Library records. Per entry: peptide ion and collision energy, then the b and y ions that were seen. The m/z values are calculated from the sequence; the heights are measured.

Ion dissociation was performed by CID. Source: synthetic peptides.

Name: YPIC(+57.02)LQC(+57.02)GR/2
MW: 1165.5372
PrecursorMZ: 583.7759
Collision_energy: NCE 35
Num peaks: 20
175.119 1 y1
232.140 2 y2
260.618 1 y4++
261.123 11 b2
317.160 1 y5++
374.207 7 b3
392.171 10 y3
397.176 4 y6++
453.718 11 y7++
502.244 100 y8++
520.230 19 y4
534.238 6 b4
633.314 27 y5
647.322 5 b5
775.381 4 b6
793.344 68 y6
906.428 34 y7
935.411 1 b7
992.433 1 b8
1003.481 4 y8

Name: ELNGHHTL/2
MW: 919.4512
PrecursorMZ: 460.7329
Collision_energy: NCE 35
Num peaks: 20
132.102 2 y1
233.150 19 y2
243.134 14 b2
254.137 1 y4++
276.132 1 b5++
282.648 2 y5++
339.670 35 y6++
344.662 5 b6++
357.177 3 b3
370.208 12 y3
395.186 100 b7++
396.212 44 y7++
414.198 2 b4
507.267 9 y4
551.257 5 b5
564.289 17 y5
678.332 49 y6
688.316 11 b6
789.364 6 b7
791.416 1 y7

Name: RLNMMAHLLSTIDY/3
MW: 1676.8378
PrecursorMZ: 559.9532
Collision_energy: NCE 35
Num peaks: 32
182.081 9 y1
258.142 1 b4++
270.192 1 b2
297.108 17 y2
323.662 1 b5++
359.180 1 b6++
384.235 1 b3
410.192 1 y3
427.710 1 b7++
481.253 1 y8++
484.252 1 b8++
511.240 1 y4
515.276 1 b4
540.794 8 b9++
582.292 1 y10++
584.310 4 b10++
598.272 2 y5
634.834 4 b11++
646.316 1 b5
691.376 29 b12++
704.834 1 y12++
711.356 1 y6
717.353 1 b6
748.889 100 b13++
761.376 1 y13++
824.440 1 y7
854.412 1 b7
961.499 1 y8
967.496 1 b8
1032.536 1 y9
1080.580 1 b9
1163.577 1 y10

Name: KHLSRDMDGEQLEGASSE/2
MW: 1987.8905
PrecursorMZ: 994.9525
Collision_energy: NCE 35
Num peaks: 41
322.124 1 y3
379.245 3 b3
393.162 1 y4
450.183 6 y5
466.277 1 b4
579.226 12 y6
585.272 6 b10++
622.378 6 b5
649.301 7 b11++
692.310 14 y7
705.843 19 b12++
737.405 31 b6
762.318 4 y14++
770.365 59 b13++
798.875 16 b14++
805.834 4 y15++
820.368 17 y8
834.394 100 b15++
862.376 3 y16++
868.446 39 b7
877.910 51 b16++
921.426 59 b17++
930.905 87 y17++
949.411 2 y9
983.473 70 b8
1006.432 9 y10
1040.494 8 b9
1121.459 2 y11
1169.537 41 b10
1252.500 10 y12
1297.595 25 b11
1367.527 1 y13
1410.679 30 b12
1523.628 4 y14
1539.722 24 b13
1596.744 2 b14
1610.660 15 y15
1667.781 3 b15
1723.744 17 y16
1754.813 1 b16
1860.803 2 y17

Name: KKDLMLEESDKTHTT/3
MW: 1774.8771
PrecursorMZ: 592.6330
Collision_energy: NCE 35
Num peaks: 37
179.590 1 y3++
186.616 1 b3++
221.113 1 y2
230.114 1 y4++
243.158 1 b4++
257.197 2 b2
294.161 1 y5++
358.172 2 y3
365.220 1 b6++
372.224 2 b3
395.190 3 y7++
429.741 3 b7++
459.220 4 y4
459.712 4 y8++
485.308 6 b4
494.263 6 b8++
524.233 12 y9++
537.779 13 b9++
580.775 100 y10++
587.315 2 y5
595.292 1 b10++
616.349 4 b5
646.295 1 y11++
659.340 4 b11++
702.342 5 y6
729.433 6 b6
760.351 13 y13++
778.393 20 b13++
789.374 4 y7
824.398 31 y14++
828.917 16 b14++
858.475 6 b7
918.416 2 y8
987.518 2 b8
1047.459 1 y9
1160.543 1 y10
1189.577 1 b10

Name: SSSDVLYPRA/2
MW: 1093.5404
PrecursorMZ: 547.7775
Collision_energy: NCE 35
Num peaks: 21
175.071 2 b2
246.156 1 y2
262.103 1 b3
310.182 1 y5++
343.209 71 y3
377.130 6 b4
417.229 1 y7++
460.745 7 y8++
476.199 38 b5
503.254 10 b9++
504.261 4 y9++
506.272 100 y4
589.283 41 b6
619.356 81 y5
718.425 9 y6
752.346 33 b7
833.452 4 y7
849.399 1 b8
920.484 8 y8
1005.500 1 b9
1007.516 1 y9

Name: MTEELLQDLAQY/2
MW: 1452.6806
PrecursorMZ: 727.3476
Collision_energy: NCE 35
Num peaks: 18
233.095 1 b2
310.140 28 y2
362.138 3 b3
381.177 21 y3
491.181 13 b4
494.261 9 y4
604.265 59 b5
609.288 67 y5
717.349 100 b6
737.346 52 y6
845.407 93 b7
850.430 75 y7
960.434 27 b8
963.515 16 y8
1073.518 57 b9
1092.557 5 y9
1144.555 57 b10
1272.614 41 b11

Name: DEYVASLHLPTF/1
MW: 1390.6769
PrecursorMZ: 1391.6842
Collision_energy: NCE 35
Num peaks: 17
408.140 1 b3
477.271 1 y4
507.209 1 b4
578.246 1 b5
614.330 3 y5
665.278 1 b6
727.414 1 y6
778.362 3 b7
814.446 1 y7
885.483 2 y8
915.421 44 b8
984.551 1 y9
1028.505 100 b9
1125.557 1 b10
1147.615 2 y10
1226.605 4 b11
1276.657 3 y11

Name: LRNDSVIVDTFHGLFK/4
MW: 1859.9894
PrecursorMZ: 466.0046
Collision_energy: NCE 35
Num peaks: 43
147.113 1 y1
147.594 1 y2++
192.621 1 b3++
201.120 1 y5+++
204.136 1 y3++
232.647 1 y4++
250.135 1 b4++
250.143 1 y6+++
270.192 1 b2
294.181 11 y2
301.176 1 y5++
322.168 1 y8+++
374.711 1 y6++
384.235 1 b3
407.265 1 y3
425.235 2 y7++
449.261 5 b8++
454.919 1 y12+++
464.287 1 y4
466.577 1 b12+++
493.261 1 y13+++
499.262 3 b4
506.775 1 b9++
523.279 2 b14+++
557.299 1 b10++
572.302 2 b15+++
586.294 16 b5
588.824 100 y10++
601.346 1 y5
638.358 10 y11++
681.874 1 y12++
685.363 35 b6
699.362 1 b12++
739.388 1 y13++
748.414 1 y6
784.415 1 b14++
796.409 1 y14++
798.447 3 b7
849.462 1 y7
897.515 1 b8
964.489 1 y8
1012.542 1 b9
1063.557 1 y9

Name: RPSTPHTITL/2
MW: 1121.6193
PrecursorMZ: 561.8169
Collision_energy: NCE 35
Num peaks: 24
233.150 15 y2
254.161 4 b2
270.150 1 b5++
338.680 14 b6++
341.193 1 b3
341.200 1 y6++
346.234 3 y3
389.204 93 b7++
435.240 1 y8++
442.241 13 b4
445.746 74 b8++
447.281 5 y4
483.766 1 y9++
496.270 100 b9++
539.294 13 b5
584.340 1 y5
676.353 26 b6
681.393 10 y6
777.400 14 b7
782.441 1 y7
869.473 2 y8
890.484 18 b8
966.525 2 y9
991.532 1 b9

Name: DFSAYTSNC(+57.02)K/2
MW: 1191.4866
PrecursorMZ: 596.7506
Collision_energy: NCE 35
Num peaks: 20
263.103 27 b2
305.137 1 y5++
307.143 6 y2
350.135 15 b3
386.668 2 y6++
421.172 34 b4
421.186 34 y3
422.187 4 y7++
465.703 17 y8++
508.218 35 y4
539.237 14 y9++
584.235 36 b5
609.266 71 y5
685.283 20 b6
772.315 100 b7
772.329 100 y6
843.367 36 y7
886.358 4 b8
930.399 87 y8
1046.388 4 b9

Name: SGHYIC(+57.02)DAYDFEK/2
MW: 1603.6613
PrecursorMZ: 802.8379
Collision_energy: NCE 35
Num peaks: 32
276.155 1 y2
282.120 12 b3
417.166 9 b7++
423.224 11 y3
444.193 1 y7++
445.183 20 b4
452.685 1 b8++
524.208 1 y8++
534.216 1 b9++
538.251 8 y4
558.267 23 b5
591.730 1 b10++
662.282 1 y10++
665.264 1 b11++
701.314 7 y5
718.298 7 b6
729.785 1 b12++
730.811 100 y11++
759.322 3 y12++
772.351 21 y6
833.325 11 b7
887.378 12 y7
904.362 7 b8
1047.409 55 y8
1067.425 9 b9
1160.493 57 y9
1182.452 15 b10
1323.556 47 y10
1329.521 5 b11
1458.563 8 b12
1460.615 1 y11
1517.637 1 y12

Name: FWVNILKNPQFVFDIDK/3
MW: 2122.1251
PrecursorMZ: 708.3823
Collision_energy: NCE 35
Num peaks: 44
262.140 1 y2
319.163 1 y5++
334.155 27 b2
368.697 1 y6++
375.224 3 y3
433.223 9 b3
442.232 2 y7++
451.268 1 b7++
490.251 3 y4
506.261 1 y8++
508.290 1 b8++
547.266 4 b4
554.787 42 y9++
556.816 3 b9++
611.809 4 y10++
620.846 14 b10++
637.319 15 y5
660.350 27 b5
675.856 31 y11++
694.380 13 b11++
732.398 86 y12++
736.388 14 y6
743.914 4 b12++
773.434 8 b6
788.940 16 y13++
817.448 3 b13++
845.962 67 y14++
874.962 3 b14++
883.456 25 y7
895.496 100 y15++
901.529 5 b7
931.504 7 b15++
989.017 7 b16++
1011.515 2 y8
1015.572 14 b8
1108.567 5 y9
1112.625 2 b9
1222.610 3 y10
1240.684 2 b10
1350.705 1 y11
1387.752 1 b11
1463.789 1 y12
1486.821 1 b12
1748.916 1 b14